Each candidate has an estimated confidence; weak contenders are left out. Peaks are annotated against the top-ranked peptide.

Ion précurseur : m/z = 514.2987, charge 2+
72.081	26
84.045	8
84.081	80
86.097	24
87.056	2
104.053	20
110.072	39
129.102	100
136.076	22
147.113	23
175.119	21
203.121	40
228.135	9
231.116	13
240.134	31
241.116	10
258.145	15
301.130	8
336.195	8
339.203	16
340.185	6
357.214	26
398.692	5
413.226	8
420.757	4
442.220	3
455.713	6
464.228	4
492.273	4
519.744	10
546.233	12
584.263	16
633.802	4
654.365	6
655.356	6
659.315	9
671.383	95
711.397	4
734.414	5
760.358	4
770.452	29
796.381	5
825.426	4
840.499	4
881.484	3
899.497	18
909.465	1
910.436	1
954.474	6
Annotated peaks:
175.119: y1 +R
671.383: y6
336.195: y6^2
770.452: y7 +V
899.497: y8 +E
258.145: b2 +KE
357.214: b3 +V
881.484: y8-18
240.134: b2-18
241.116: b2-17
339.203: b3-18
340.185: b3-17
72.081: immonium V
84.045: immonium E-18
84.081: immonium K-17
86.097: immonium L/I
Putative peptide: KEVPASIQR (secure)
PTMs: none | Formula: C44H78N14O14 | Calculated mass: 1026.5822 Da | Error: +0.6 ppm | Backbone bonds with an ion: 4 of 8 | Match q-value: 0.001 | Source protein: G2 and S phase-expressed protein 1 (Gtse1, Q8R080) | Precursor neutral mass: 1026.583 Da | Order not shown by the fragments: P4-Q8

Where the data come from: In terms of species, the sample is from Mus musculus. Experimental condition: material: nuclear extract; extract: GFP-trap immunoprecipitate. The protease used was trypsin. MS instrument: Q Exactive HF-X | fragmentation: HCD.